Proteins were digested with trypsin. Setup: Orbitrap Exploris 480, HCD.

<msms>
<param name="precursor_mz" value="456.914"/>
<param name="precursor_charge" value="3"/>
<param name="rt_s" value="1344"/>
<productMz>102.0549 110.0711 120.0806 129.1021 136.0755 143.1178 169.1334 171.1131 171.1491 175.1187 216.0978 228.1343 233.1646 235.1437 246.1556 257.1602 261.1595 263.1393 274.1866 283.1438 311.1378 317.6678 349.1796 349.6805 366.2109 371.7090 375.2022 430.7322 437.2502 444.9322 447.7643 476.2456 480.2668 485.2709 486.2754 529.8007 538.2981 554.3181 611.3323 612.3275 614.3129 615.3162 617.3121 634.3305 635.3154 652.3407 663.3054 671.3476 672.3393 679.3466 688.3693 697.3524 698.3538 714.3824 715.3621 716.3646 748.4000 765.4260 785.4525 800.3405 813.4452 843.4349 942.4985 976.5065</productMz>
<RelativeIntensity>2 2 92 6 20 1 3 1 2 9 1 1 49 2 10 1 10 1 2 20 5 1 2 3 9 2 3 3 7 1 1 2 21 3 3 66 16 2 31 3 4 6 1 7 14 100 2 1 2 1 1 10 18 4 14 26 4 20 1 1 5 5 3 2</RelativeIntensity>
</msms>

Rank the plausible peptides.
FYVVEVRTEAR (99%)

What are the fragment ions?
102.0549 E immonium; 120.0806 F immonium; 136.0755 Y immonium; 175.1187 y1; 235.1437 internal YV-CO; 246.1556 y2; 263.1393 internal YV; 283.1438 a2; 311.1378 b2; 366.2109 y6++; 375.2022 y3; 430.7322 y7++; 476.2456 y4; 480.2668 y8++; 529.8007 y9++; 611.3323 y10++; 615.3162 y5-NH3; 714.3824 y6-NH3; 843.4349 y7-NH3; 942.4985 y8-NH3

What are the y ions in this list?
y1, y2, y3, y4, y6, y7, y8, y9 and y10.

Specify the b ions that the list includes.
b2.